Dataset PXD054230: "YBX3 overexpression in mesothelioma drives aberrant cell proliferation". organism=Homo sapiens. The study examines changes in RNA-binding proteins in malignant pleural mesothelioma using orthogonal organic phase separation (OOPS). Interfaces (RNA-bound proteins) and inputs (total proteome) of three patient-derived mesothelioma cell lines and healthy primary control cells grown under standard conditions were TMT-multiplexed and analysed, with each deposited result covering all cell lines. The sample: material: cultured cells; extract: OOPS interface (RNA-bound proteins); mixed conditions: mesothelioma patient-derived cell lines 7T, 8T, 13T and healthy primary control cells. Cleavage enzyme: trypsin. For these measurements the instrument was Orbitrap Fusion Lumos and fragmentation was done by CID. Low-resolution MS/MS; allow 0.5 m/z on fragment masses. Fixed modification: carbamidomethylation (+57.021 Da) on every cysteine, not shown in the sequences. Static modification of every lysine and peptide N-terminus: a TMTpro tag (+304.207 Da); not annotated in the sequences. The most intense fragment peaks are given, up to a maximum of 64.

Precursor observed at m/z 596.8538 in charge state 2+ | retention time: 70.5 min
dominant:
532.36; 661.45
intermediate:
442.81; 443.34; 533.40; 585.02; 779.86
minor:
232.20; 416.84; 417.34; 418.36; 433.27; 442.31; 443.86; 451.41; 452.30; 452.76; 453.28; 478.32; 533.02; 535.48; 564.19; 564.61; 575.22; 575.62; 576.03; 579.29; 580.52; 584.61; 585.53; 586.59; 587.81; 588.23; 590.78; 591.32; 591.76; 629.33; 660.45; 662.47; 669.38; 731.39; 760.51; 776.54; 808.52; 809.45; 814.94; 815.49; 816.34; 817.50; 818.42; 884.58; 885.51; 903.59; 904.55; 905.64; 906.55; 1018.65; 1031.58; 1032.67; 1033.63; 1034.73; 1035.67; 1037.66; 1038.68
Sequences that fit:
- QIDFPLR	uncertain
What each peak is:
b1	433.27
y4	532.36
y5-H2O	629.33
b3	661.45
b3 iso1	662.47
b4	808.52
b4 iso1	809.45
b6	1018.65